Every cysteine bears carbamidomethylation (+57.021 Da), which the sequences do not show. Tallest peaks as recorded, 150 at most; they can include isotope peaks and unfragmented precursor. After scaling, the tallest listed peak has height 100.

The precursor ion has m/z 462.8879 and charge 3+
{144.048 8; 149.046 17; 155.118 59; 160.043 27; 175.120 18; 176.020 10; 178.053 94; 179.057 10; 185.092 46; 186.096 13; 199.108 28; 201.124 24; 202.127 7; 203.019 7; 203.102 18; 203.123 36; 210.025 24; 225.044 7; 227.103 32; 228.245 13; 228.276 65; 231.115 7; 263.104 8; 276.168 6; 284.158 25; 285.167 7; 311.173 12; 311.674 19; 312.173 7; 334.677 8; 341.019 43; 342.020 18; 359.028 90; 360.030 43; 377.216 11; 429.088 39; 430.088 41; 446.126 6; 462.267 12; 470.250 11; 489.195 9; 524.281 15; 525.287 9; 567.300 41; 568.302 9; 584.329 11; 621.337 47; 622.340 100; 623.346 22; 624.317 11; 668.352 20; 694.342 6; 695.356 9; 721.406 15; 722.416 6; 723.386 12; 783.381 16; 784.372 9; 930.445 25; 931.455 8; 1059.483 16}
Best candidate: VMPEFDTPGHTR 0.99
PTMs: none
Calculated mass: 1385.6398 Da
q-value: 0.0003
Observed mass: 1385.642 Da
Order not shown by the fragments: V1-M2, G9-H10
Labelled peaks:
- y1, 175.120
- a2, 203.123
- b2, 231.115
- y2, 276.168
- y5(2+), 284.158
- y6(2+), 334.677
- y4, 470.250
- y5, 567.300
- y5 13C, 568.302
- y6, 668.352
- y7, 783.381
- y8, 930.445
- y8 13C, 931.455
- y9, 1059.483

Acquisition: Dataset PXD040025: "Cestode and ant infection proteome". The sample was sourced from Temnothorax nylanderi. Proteolysis was carried out with trypsin. MS/MS on Q Exactive HF, fragmentation by HCD.